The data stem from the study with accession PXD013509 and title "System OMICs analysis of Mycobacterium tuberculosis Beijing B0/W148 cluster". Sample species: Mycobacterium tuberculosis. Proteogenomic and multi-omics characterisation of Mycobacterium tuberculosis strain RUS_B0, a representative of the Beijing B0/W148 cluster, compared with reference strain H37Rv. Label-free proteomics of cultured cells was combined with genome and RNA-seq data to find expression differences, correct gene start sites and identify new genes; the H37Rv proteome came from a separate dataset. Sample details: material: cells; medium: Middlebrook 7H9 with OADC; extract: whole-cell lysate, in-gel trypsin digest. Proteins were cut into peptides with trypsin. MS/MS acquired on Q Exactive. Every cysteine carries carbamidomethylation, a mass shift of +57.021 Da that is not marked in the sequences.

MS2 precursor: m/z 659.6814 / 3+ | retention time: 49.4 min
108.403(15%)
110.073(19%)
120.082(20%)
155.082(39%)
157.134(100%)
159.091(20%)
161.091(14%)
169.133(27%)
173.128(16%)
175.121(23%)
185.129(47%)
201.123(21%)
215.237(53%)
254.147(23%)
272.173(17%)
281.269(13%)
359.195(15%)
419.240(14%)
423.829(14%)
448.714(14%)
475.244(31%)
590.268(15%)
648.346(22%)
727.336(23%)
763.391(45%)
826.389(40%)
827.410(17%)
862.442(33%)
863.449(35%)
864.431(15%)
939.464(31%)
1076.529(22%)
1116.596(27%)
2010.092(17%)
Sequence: ALTSSGLASLHLVHDWNR (confidence 0.90)
Modified residues: none
Calculated monoisotopic mass: 1976.0228 Da
Error: -0.2 ppm
Share of listed intensity explained: 45%
Backbone bonds with an ion: 8 of 17
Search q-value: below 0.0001
From protein: Phospho-2-dehydro-3-deoxyheptonate aldolase AroG (aroG, O53512)
Taxon: Mycobacterium tuberculosis
Marked peaks: 110.073 (imm H), 157.134 (a2), 159.091 (imm W), 173.128 (SL-CO internal), 175.121 (y1), 185.129 (b2), 201.123 (SL internal), 475.244 (y3), 590.268 (y4), 727.336 (y5), 826.389 (y6), 939.464 (y7), 1076.529 (y8)